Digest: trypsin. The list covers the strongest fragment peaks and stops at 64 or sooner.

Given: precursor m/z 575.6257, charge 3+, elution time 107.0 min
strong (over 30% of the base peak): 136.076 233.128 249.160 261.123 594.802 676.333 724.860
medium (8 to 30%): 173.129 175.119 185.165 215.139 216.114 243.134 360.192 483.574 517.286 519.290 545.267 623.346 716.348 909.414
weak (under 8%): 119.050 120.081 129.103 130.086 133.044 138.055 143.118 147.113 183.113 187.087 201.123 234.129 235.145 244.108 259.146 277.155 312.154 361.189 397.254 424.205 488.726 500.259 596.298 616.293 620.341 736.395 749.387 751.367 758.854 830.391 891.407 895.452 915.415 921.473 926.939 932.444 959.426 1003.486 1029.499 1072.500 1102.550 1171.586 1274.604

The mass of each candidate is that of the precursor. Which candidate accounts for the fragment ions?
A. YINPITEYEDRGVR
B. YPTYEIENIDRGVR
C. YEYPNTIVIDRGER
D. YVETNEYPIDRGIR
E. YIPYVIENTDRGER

E

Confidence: 0.99
Fragment annotation: 136.076 [imm(Y)], 175.119 [y1], 215.139 [internal IE-28], 233.128 [internal PY-28], 234.129 [internal PY-28 M+1], 243.134 [internal IE], 249.160 [a2], 259.146 [y4^2], 261.123 [internal PY], 277.155 [b2], 360.192 [internal PYV], 424.205 [y7^2], 483.574 [y12^3], 488.726 [y8^2], 500.259 [y4-17], 517.286 [y4], 545.267 [y9^2], 594.802 [y10^2], 676.333 [y11^2], 716.348 [y12-17^2], 724.860 [y12^2], 959.426 [y8-17], 1072.500 [y9-17]